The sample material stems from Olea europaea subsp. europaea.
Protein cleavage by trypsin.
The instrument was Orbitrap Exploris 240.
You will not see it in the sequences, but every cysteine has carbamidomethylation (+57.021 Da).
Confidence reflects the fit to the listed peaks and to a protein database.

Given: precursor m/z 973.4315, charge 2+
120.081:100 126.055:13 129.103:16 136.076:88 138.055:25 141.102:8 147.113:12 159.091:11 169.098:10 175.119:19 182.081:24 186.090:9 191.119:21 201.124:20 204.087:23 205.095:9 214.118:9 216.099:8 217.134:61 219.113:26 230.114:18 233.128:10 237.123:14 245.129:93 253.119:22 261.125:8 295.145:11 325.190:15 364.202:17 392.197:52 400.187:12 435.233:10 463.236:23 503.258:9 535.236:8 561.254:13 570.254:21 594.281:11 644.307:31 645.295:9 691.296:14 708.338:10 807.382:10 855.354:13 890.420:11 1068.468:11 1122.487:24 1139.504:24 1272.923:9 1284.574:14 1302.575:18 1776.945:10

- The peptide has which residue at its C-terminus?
  Tyrosine, written Y.

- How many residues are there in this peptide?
  Number of residues: 16.

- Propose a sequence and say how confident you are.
  1. QTDSYLM[Oxidation]VNAYPFFAY 99%

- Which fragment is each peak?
  immonium F at 120.081; immonium Y at 136.076; y1+ at 182.081; b2+ at 230.114; y2+ at 253.119; internal PFF at 392.197; y3+ at 400.187; internal PFFA at 463.236; y5+ at 644.307; b6-NH3+ at 691.296; b7+ at 855.354; b8-CH4SO+ at 890.420; b9+ at 1068.468; b10-NH3+ at 1122.487; b10+ at 1139.504; b11+ at 1302.575

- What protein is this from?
  glucan endo-1,3-beta-D-glucosidase (OLEA9_A089990, A0A8S0RXB2), residues 196 to 211 (shared; other genes: 2).

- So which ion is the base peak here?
  Peak at m/z 120.081, assigned immonium F: the immonium ion of phenylalanine.

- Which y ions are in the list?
  y1, y2, y3 and y5.